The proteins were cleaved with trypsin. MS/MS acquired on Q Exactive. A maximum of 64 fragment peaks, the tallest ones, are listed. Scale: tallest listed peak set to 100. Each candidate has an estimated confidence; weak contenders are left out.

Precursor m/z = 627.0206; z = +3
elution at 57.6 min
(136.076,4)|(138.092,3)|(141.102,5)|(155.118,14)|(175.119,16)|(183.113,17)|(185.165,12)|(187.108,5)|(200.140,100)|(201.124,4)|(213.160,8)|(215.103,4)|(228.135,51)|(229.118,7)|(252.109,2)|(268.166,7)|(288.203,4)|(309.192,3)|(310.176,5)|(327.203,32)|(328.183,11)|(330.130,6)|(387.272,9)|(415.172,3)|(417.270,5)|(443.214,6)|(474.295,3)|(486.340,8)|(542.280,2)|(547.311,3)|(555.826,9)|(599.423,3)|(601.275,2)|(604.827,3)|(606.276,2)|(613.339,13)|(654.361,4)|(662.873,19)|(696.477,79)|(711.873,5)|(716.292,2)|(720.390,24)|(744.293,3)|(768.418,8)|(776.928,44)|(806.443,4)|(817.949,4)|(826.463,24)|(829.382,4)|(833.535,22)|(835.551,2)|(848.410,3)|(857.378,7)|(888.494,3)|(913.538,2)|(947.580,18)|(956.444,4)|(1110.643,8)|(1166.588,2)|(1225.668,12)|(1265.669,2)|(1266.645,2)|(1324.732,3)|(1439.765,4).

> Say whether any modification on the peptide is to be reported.
No, there is none to report.

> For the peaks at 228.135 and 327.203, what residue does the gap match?
The gap equals 99.068 and corresponds to valine (V), which has a residue mass of 99.068.

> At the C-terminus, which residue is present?
R, that is, arginine.

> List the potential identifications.
NLVLDVDYNHPIVVIR 99%

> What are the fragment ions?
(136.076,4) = Y immonium|(138.092,3) = none|(141.102,5) = none|(155.118,14) = none|(175.119,16) = y1|(183.113,17) = none|(185.165,12) = int(LV-CO)|(187.108,5) = int(DV-CO)|(200.140,100) = a2|(201.124,4) = int(LD-CO)|(213.160,8) = int(LV)|(215.103,4) = int(DV)|(228.135,51) = b2|(229.118,7) = int(LD)|(252.109,2) = int(NH)|(268.166,7) = none|(288.203,4) = y2|(309.192,3) = b3-H2O|(310.176,5) = b3-NH3|(327.203,32) = b3|(328.183,11) = int(VLD)|(330.130,6) = int(DVD)|(387.272,9) = y3|(415.172,3) = int(YNH)|(417.270,5) = y7++|(443.214,6) = int(LDVD)|(474.295,3) = y8++|(486.340,8) = y4|(542.280,2) = none|(547.311,3) = y9-NH3++|(555.826,9) = y9++|(599.423,3) = y5|(601.275,2) = none|(604.827,3) = y10-NH3++|(606.276,2) = none|(613.339,13) = y10++|(654.361,4) = none|(662.873,19) = y11++|(696.477,79) = y6|(711.873,5) = y12-NH3++|(716.292,2) = none|(720.390,24) = y12++|(744.293,3) = none|(768.418,8) = y13-NH3++|(776.928,44) = y13++|(806.443,4) = none|(817.949,4) = y14-NH3++|(826.463,24) = y14++|(829.382,4) = none|(833.535,22) = y7|(835.551,2) = none|(848.410,3) = none|(857.378,7) = none|(888.494,3) = none|(913.538,2) = none|(947.580,18) = y8|(956.444,4) = none|(1110.643,8) = y9|(1166.588,2) = none|(1225.668,12) = y10|(1265.669,2) = none|(1266.645,2) = none|(1324.732,3) = y11|(1439.765,4) = y12.

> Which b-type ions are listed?
b2 and b3.